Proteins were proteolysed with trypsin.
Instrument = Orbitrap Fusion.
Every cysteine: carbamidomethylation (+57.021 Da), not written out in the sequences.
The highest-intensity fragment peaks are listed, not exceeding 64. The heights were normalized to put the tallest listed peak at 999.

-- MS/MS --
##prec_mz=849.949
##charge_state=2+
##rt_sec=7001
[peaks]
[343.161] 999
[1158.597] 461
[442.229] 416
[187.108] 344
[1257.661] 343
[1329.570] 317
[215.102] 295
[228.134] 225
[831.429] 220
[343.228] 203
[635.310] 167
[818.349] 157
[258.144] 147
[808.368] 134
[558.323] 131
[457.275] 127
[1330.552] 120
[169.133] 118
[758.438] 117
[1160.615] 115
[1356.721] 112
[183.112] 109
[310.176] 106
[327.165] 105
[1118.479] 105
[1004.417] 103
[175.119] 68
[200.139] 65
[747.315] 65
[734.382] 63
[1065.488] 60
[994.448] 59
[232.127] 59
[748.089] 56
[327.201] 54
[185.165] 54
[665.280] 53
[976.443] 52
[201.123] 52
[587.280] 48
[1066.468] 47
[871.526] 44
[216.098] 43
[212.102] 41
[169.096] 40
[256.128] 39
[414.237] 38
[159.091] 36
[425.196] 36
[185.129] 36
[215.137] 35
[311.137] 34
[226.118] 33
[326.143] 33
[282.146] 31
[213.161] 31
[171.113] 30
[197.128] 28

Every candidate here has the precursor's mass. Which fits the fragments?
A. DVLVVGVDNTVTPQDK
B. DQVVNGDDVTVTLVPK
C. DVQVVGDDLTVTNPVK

The peptide is DVQVVGDDLTVTNPVK (C). Counting the matched b and y ions gives 2 for A, 5 for B and 11 for C.

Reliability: 99%
Assignments:
internal PV-CO	169.13
internal TV-H2O	183.11
a2	187.11
internal PV	197.13
internal VQ-CO	200.14
internal TV	201.12
internal NP	212.10
b2	215.10
internal LT	215.14
internal TN	216.10
internal VQ	228.13
internal VQV	327.20
b3	343.16
y3	343.23
b4-NH3	425.20
b4	442.23
y4	457.28
y5	558.32
y14-NH3++	734.38
y7	758.44
y8	871.53
y11	1158.60
y12	1257.66
y13	1356.72